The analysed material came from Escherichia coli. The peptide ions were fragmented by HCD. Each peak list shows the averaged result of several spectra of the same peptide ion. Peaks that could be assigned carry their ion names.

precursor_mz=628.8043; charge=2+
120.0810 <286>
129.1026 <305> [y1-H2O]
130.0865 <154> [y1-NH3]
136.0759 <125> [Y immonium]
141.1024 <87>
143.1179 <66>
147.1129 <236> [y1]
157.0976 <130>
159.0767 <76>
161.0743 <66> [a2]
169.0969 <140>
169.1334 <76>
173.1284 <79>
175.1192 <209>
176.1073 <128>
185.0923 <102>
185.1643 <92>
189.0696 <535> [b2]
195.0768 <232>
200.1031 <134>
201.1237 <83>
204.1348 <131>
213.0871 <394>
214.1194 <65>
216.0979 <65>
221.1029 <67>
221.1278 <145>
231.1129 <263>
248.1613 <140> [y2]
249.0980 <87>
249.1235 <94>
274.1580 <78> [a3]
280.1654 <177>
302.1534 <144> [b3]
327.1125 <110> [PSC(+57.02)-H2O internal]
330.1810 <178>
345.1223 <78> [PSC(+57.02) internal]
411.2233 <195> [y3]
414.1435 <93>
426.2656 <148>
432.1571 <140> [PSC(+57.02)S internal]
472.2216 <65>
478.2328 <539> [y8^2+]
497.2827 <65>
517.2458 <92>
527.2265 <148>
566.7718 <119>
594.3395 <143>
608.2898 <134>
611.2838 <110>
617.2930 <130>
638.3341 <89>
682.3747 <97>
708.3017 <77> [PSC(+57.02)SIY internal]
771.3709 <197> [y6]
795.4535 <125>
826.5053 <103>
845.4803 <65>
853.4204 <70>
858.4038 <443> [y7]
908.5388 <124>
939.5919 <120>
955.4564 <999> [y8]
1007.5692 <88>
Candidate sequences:
- MGIPSC(+57.02)SIYTK (99%)
Modified residues: carbamidomethylation on C6
Formula: C54H89N13O17S2
Theoretical neutral mass: 1255.5941 Da
Backbone bonds with an ion: 7 of 10
Protein: Purine nucleoside phosphorylase DeoD-type (deoD, P0ABP8)
Order not shown by the fragments: M1-G2, C6-I8